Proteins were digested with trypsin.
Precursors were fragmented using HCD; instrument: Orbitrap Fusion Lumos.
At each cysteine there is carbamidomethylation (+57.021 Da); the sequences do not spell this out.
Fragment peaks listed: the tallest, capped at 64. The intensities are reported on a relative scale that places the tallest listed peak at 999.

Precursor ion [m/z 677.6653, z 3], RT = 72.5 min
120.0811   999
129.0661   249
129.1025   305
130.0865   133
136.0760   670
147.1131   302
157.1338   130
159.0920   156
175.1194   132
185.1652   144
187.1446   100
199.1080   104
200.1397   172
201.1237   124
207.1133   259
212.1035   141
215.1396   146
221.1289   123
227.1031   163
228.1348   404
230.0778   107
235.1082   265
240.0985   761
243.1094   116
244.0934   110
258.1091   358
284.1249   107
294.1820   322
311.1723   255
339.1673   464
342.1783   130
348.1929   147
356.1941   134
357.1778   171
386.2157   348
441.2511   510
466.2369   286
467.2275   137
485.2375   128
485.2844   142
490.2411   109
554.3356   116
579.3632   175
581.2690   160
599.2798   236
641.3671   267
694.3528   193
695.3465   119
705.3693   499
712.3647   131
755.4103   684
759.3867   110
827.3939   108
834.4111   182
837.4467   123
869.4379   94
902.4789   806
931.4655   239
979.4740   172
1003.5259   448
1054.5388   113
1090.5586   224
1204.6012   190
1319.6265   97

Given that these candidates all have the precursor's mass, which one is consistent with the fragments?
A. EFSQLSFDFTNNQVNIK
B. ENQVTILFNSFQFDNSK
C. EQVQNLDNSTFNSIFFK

Option C. Totals of matched b and y ions: 2 for A, 3 for B and 18 for C.

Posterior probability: 0.99
Matched peaks:
* 120.08 = imm(F)
* 129.10 = y(1)-18
* 130.09 = y(1)-17
* 147.11 = y(1)
* 200.14 = int. QV-28
* 201.12 = int. SI
* 221.13 = y(3)^2
* 228.13 = int. QV
* 230.08 = int. DN
* 240.10 = b(2)-18
* 243.11 = int. QN
* 258.11 = b(2)
* 294.18 = y(2)
* 339.17 = b(3)-18
* 342.18 = int. VQN
* 348.19 = int. SIF
* 356.19 = int. QVQ
* 357.18 = b(3)
* 441.25 = y(3)
* 467.23 = b(4)-18
* 485.24 = b(4)
* 554.34 = y(4)
* 581.27 = b(5)-18
* 599.28 = b(5)
* 641.37 = y(5)
* 694.35 = b(6)-18
* 712.36 = b(6)
* 755.41 = y(6)
* 827.39 = b(7)
* 902.48 = y(7)
* 1003.53 = y(8)
* 1090.56 = y(9)
* 1204.60 = y(10)
* 1319.63 = y(11)